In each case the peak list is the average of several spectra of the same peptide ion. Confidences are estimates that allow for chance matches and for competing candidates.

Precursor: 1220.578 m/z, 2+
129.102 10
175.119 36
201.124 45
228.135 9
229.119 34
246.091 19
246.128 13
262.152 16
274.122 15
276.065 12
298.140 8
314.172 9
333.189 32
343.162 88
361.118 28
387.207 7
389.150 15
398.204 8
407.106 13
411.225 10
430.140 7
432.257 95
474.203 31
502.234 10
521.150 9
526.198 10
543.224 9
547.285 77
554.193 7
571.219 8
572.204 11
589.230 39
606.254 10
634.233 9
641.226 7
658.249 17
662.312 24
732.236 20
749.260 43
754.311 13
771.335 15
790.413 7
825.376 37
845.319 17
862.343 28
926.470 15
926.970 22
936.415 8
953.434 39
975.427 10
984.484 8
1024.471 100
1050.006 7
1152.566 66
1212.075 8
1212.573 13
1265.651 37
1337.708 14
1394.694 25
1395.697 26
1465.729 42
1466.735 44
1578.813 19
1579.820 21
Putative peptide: DLNMDC(+57.02)IIAEIKAQYDDVASR
Match confidence: 0.99
PTMs: carbamidomethylation on C6
Elemental formula: C102H166N28O37S2
Calculated mass: 2439.1410 Da
Bond coverage: 19 of 20
Species: Homo sapiens
Order not fixed by the main ion series: D1-L2
Peaks accounted for: 175.119 y1 | 201.124 a2 | 228.135 internal LN | 229.119 b2 | 246.091 internal NM | 246.128 internal C(+57.02)I-CO | 262.152 y2 | 274.122 internal C(+57.02)I | 276.065 internal DC(+57.02) | 314.172 internal IAE | 333.189 y3 | 343.162 b3 | 361.118 internal NMD | 387.207 internal C(+57.02)II | 389.150 internal DC(+57.02)I | 407.106 internal MDC(+57.02) | 432.257 y4 | 474.203 b4 | 502.234 internal DC(+57.02)II | 521.150 internal NMDC(+57.02) | 547.285 y5 | 571.219 b5-H2O | 572.204 b5-NH3 | 589.230 b5 | 662.312 y6 | 732.236 b6-NH3 | 749.260 b6 | 825.376 y7 | 845.319 b7-NH3 | 862.343 b7 | 926.470 y16++ | 926.970 y16++ isotope | 936.415 y8-NH3 | 953.434 y8 | 975.427 b8 | 1024.471 y9 | 1152.566 y10 | 1212.075 parent-NH3++ | 1212.573 parent-NH3++ isotope | 1265.651 y11 | 1394.694 y12 | 1395.697 y12 isotope | 1465.729 y13 | 1466.735 y13 isotope | 1578.813 y14 | 1579.820 y14 isotope

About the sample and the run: Organism: Homo sapiens. Tandem mass spectra were obtained by HCD.